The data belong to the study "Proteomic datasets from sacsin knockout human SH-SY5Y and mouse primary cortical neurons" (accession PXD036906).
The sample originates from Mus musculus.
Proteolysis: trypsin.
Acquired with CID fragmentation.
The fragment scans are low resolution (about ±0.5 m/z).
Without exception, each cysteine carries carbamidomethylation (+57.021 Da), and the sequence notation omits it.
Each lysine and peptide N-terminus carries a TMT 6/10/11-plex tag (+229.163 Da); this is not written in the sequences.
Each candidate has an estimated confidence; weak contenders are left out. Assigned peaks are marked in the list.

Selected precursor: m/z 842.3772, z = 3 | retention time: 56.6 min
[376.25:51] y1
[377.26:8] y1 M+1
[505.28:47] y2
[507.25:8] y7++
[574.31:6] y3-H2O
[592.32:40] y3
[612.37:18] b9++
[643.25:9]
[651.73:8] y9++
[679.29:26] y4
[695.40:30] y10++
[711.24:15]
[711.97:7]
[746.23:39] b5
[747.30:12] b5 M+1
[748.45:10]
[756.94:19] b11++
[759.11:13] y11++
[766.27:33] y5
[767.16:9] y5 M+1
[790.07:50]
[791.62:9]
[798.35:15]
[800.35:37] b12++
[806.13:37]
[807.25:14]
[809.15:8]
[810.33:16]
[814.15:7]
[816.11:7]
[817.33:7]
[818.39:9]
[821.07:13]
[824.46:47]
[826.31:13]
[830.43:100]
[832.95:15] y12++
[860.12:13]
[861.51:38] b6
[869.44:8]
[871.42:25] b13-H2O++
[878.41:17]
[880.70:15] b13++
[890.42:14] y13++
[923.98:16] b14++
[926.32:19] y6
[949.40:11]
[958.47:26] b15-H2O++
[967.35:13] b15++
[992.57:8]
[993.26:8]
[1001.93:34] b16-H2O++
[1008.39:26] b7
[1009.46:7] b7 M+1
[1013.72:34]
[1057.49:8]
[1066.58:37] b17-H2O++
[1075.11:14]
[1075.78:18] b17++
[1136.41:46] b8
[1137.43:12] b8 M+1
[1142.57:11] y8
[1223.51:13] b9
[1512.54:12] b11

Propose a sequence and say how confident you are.
- SQSDVDFQSCESCSSSEK | firm